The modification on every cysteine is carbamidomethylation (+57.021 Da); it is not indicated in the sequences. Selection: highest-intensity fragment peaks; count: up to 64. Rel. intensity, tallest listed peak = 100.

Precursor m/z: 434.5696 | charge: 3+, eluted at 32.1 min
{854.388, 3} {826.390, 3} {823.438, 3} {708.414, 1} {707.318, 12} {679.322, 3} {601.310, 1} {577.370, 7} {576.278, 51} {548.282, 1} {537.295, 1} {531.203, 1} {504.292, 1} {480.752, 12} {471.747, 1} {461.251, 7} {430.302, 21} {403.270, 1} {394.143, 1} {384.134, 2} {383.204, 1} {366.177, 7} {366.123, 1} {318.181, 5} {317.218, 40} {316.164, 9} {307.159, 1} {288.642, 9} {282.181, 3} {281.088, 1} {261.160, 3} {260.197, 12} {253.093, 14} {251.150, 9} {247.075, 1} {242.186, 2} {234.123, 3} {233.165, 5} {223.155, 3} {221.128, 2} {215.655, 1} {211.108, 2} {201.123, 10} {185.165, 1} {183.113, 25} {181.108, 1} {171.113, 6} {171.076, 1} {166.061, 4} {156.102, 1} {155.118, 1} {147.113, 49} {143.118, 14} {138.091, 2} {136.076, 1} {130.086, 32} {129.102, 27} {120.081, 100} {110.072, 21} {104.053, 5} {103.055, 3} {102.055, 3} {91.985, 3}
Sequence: EVLHDMFLGLK (0.99)
Modifications: none | Elemental formula: C60H96N14O16S | Precursor mass error: +1.6 ppm | Explained intensity: 87% | Bonds covered: 9 of 10 | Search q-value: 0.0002 | Neutral mass: 1300.687 Da | Residues the ladder does not order: E1-V2
Identified fragments:
a1: 102.055
Imm-M: 104.053
Imm-H: 110.072
Imm-F: 120.081
y1-H2O: 129.102
y1-NH3: 130.086
LG-CO internal: 143.118
y1: 147.113
LG internal: 171.113
a2: 201.123
b2-H2O: 211.108
y4++: 215.655
LH-CO internal: 223.155
FL-CO internal: 233.165
y2-H2O: 242.186
DM internal: 247.075
LH internal: 251.150
HD internal: 253.093
y2: 260.197
FL internal: 261.160
b5-H2O++: 288.642
y3: 317.218
FLG internal: 318.181
LHD internal: 366.177
HDM internal: 384.134
DMF internal: 394.143
y4: 430.302
b4-H2O: 461.251
y8-H2O++: 471.747
y8++: 480.752
HDMF internal: 531.203
y9++: 537.295
b5-H2O: 576.278
y5: 577.370
b6-H2O: 707.318
y6: 708.414
y7: 823.438
b7-H2O: 854.388

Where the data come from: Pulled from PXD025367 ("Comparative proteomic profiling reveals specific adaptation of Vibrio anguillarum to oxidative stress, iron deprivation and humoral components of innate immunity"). Recorded for this sample: organism: Vibrio anguillarum. Cleaved with trypsin. Instrument = Q Exactive; fragmentation = HCD.